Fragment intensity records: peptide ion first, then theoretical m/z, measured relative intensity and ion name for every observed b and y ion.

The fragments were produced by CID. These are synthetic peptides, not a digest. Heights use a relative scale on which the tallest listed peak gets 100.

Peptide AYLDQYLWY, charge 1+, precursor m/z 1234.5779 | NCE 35
463.219 2 b4
481.245 1 y3
591.277 4 b5
754.341 18 b6
772.366 2 y5
867.425 40 b7
887.393 2 y6
1000.477 2 y7
1053.504 100 b8
1163.541 1 y8

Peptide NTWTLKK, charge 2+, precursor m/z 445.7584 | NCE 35
147.113 10 y1
216.098 21 b2
245.173 1 y4 2+
275.208 6 y2
338.213 5 y5 2+
372.706 2 b6 2+
388.737 38 y6 2+
402.177 8 b3
489.340 33 y4
503.225 4 b4
616.309 6 b5
675.419 100 y5
744.404 6 b6
776.466 7 y6

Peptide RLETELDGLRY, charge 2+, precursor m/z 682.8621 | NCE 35
270.192 2 b2
312.161 1 y5 2+
338.182 1 y2
368.703 1 y6 2+
399.235 6 b3
429.222 1 b7 2+
433.224 1 y7 2+
451.266 1 y3
457.733 1 b8 2+
500.283 1 b4
508.288 99 y4
514.275 1 b9 2+
548.269 1 y9 2+
592.325 18 b10 2+
604.812 1 y10 2+
623.315 2 y5
629.325 12 b5
736.399 8 y6
742.409 4 b6
857.436 100 b7
865.441 1 y7
914.458 6 b8
966.489 8 y8
1027.542 6 b9
1095.532 2 y9
1183.643 1 b10
1208.616 4 y10

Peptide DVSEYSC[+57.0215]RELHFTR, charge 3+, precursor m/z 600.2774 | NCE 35
175.119 1 y1
212.121 1 y3 2+
215.103 23 b2
276.167 3 y2
280.651 9 y4 2+
302.135 6 b3
337.193 13 y5 2+
401.714 1 y6 2+
423.235 21 y3
431.177 4 b4
479.764 7 y7 2+
499.206 2 b8 2+
559.780 10 y8 2+
560.294 41 y4
563.727 4 b9 2+
594.241 5 b5
603.296 3 y9 2+
620.269 1 b10 2+
673.378 8 y5
681.273 2 b6
684.828 87 y10 2+
688.799 18 b11 2+
749.349 100 y11 2+
762.333 5 b12 2+
802.421 4 y6
812.857 3 b13 2+
841.303 1 b7
842.399 2 y13 2+
958.522 1 y7
997.404 1 b8
1126.447 9 b9
1239.531 5 b10
1376.590 1 b11